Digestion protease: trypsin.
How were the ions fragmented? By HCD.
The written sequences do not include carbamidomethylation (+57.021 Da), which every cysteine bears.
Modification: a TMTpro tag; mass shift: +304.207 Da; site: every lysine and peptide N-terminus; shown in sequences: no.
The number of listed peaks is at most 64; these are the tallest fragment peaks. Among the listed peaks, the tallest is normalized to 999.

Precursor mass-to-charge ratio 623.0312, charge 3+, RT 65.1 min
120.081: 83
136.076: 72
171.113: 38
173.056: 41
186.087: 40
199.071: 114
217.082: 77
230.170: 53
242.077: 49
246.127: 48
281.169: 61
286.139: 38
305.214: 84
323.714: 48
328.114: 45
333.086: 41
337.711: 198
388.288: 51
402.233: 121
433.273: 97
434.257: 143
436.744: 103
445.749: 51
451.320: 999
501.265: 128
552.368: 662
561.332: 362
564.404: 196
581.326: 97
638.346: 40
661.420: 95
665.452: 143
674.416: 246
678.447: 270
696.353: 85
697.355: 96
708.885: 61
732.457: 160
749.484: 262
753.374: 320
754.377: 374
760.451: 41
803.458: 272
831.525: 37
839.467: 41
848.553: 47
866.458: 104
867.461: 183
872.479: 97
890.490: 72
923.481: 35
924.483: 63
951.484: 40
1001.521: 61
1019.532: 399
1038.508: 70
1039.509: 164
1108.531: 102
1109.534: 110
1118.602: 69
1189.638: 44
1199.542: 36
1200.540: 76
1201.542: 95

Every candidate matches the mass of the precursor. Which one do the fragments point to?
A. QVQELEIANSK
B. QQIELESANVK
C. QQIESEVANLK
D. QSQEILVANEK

Candidate C: QQIESEVANLK. Matched b and y ions per candidate: 2 for A, 5 for B, 13 for C and 3 for D.

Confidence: almost certain, 99%
What each peak is:
int VA: 171.113
int AN: 186.087
int ES-H2O: 199.071
int ES: 217.082
intact tag: 305.214
b1+: 433.273
y1+: 451.320
b2+: 561.332
y2+: 564.404
y3-NH3+: 661.420
b3+: 674.416
y3+: 678.447
y4-NH3+: 732.457
y4+: 749.484
b4+: 803.458
y5-NH3+: 831.525
y5+: 848.553
b5-H2O+: 872.479
b5+: 890.490
b6-H2O+: 1001.521
b6+: 1019.532
b7+: 1118.602
b8+: 1189.638